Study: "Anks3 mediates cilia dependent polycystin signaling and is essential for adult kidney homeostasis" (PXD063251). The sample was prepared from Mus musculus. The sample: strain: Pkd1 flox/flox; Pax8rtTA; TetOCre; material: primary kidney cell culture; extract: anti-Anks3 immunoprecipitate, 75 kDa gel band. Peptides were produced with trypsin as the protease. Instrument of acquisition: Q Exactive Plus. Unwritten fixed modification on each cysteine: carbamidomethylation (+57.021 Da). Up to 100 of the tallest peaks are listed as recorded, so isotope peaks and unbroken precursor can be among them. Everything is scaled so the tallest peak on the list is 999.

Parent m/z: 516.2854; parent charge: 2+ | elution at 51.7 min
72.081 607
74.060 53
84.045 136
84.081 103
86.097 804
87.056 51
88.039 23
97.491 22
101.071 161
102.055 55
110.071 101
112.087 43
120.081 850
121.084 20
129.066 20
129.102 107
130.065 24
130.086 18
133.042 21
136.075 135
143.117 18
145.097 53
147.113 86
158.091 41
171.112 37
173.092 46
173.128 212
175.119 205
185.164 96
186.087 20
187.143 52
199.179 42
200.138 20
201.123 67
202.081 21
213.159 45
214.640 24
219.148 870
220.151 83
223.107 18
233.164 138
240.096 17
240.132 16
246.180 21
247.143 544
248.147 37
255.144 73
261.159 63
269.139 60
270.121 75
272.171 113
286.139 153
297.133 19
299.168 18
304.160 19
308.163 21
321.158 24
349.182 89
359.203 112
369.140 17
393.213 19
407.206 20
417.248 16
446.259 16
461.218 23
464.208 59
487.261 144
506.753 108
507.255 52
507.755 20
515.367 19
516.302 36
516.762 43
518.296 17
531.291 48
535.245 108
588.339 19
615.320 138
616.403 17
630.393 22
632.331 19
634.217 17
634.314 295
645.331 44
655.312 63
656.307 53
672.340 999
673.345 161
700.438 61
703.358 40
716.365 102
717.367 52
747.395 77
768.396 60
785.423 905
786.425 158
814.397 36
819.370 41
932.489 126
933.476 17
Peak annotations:
- y_1 +R, 175.119
- y_2 +P, 272.171
- y_3 +S, 359.203
- y_4 +Q, 487.261
- y_5 +Q, 615.320
- y_5 2+, 308.163
- y_6 +G, 672.340
- y_7 +L, 785.423
- y_7 2+, 393.213
- y_8 +F, 932.489
- b_2 +VF, 247.143
- b_4 +LG, 417.248
- y_1-NH3, 158.091
- y_2-NH3, 255.144
- y_6-NH3, 655.312
- y_7-NH3, 768.396
- a_2, 219.148
- int(LG-CO), 143.117
- int(LG), 171.112
- int(GQ), 186.087
- int(FL-CO), 233.164
- int(FL), 261.159
- int(LGQ), 299.168
- Imm-V, 72.081
- Imm-Q-NH3, 84.045
- Imm-L/I, 86.097
- Imm-Q, 101.071
- Imm-R-NH3, 112.087
- Imm-F, 120.081
- Imm-F 13C, 121.084
- a_2 13C, 220.151
- b_2 13C, 248.147
- y_6 13C, 673.345
- y_7 13C, 786.425
Ranked matches:
#1 VFLGQQSPR (99%)
Elemental formula: C46H74N14O13 | Calculated mass: 1030.5560 Da | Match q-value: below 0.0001 | Protein match: Mitotic interactor and substrate of PLK1 (Misp, Q9D279) | Protein positions: 71-79